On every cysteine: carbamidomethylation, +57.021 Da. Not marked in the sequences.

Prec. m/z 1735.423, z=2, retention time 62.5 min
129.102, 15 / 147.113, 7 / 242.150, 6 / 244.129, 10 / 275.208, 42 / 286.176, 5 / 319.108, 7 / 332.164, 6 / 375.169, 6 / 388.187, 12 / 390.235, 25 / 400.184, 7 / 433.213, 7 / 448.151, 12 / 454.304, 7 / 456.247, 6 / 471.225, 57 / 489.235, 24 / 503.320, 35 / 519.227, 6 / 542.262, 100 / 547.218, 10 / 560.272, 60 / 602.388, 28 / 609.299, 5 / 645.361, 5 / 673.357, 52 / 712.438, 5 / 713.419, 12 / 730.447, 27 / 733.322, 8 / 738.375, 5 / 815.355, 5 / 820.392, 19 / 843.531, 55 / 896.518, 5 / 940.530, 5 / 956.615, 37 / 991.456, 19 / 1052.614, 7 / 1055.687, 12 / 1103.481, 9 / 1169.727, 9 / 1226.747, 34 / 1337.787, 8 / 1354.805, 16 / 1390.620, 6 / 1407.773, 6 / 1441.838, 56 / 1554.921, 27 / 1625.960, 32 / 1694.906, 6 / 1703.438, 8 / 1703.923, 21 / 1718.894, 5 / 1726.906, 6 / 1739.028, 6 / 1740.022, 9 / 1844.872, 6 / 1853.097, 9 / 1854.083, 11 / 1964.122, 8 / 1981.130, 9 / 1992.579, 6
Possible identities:
1. [-17.0265]-QYITAIM[+15.9949]NGEVNGVQNLALSQGNVILQVLDKK (near certain, 99%)
Molecular formula: C152H253N41O49S
Explained intensity: 88%
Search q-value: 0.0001
Annotation: y1 (147.113); y2 (275.208); y3 (390.235); y4 (503.320); y5 (602.388); y6 (730.447); y7 (843.531); y8 (956.615); y9 (1055.687); y10 (1169.727); y11 (1226.747); y12 (1354.805); y13 (1441.838); y14 (1554.921); y15 (1625.960); y17 (1853.097); y18 (1981.130); b3 (388.187); b4 (489.235); b5 (560.272); b6 (673.357); b7 (820.392); b9 (991.456); b13 (1390.620); b17 (1844.872); y1-H2O (129.102); y6-H2O (712.438); y6-NH3 (713.419); y12-NH3 (1337.787); y18-NH3 (1964.122); b4-H2O (471.225); b5-H2O (542.262); b10-NH3 (1103.481); a6 (645.361); parent-NH3²⁺ (1726.906); internal LQ (242.150); internal DK (244.129); internal ITA (286.176); internal M[+15.9949]NG (319.108); internal AIM[+15.9949] (332.164); internal IM[+15.9949]N (375.169); internal NGEV (400.184); internal TAIM[+15.9949] (433.213); internal M[+15.9949]NGE (448.151); internal VILQ (454.304); internal QVLD (456.247)

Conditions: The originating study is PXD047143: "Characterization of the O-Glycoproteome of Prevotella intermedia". The analysed material came from Prevotella intermedia ATCC 25611 = DSM 20706. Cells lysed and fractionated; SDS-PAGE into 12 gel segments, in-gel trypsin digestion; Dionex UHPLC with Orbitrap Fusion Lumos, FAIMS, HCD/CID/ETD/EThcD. Experimental condition: strain: ATCC 25611. enzyme=trypsin. For these measurements the instrument was Orbitrap Fusion Lumos.